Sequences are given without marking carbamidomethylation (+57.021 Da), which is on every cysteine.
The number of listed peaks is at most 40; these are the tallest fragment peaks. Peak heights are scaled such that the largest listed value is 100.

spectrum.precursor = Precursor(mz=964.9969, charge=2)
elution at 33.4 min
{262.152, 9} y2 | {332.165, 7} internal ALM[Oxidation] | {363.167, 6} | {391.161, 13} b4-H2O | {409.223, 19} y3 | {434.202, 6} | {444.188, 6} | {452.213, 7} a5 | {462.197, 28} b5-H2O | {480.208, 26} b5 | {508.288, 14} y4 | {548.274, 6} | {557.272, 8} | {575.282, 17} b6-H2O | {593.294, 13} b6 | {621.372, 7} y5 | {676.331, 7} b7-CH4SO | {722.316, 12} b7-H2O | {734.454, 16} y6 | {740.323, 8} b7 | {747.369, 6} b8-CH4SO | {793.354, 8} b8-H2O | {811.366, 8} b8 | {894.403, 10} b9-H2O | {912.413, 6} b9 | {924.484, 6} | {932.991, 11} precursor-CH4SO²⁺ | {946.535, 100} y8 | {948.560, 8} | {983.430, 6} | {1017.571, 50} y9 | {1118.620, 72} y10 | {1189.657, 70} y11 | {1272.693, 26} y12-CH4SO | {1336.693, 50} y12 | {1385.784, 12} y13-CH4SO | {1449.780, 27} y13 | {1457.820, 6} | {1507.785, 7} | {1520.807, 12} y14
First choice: SGTYALM[Oxidation]ATAPDLLVFSR
Match confidence: 0.99
Mods: oxidation on M7
Share of listed intensity explained: 91%
Backbone bonds with an ion: 12 of 17
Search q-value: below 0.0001
Measured neutral mass: 1927.979 Da
Order not shown by the fragments: S1-Y4, P11-D12, S17-R18

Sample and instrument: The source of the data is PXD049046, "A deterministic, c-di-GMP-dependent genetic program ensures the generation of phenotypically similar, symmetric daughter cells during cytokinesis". Taxon: Myxococcus xanthus. The sample: material: cells; treatment: biotin 100 µM and cephalexin 35 µg/ml; time: 4 h; medium: 1% CTT liquid medium; extract: streptavidin enrichment of biotinylated proteins, on-bead tryptic digest. The proteins were cleaved with trypsin. Mass spectrometer: Orbitrap Exploris 480. Fragmentation method: HCD.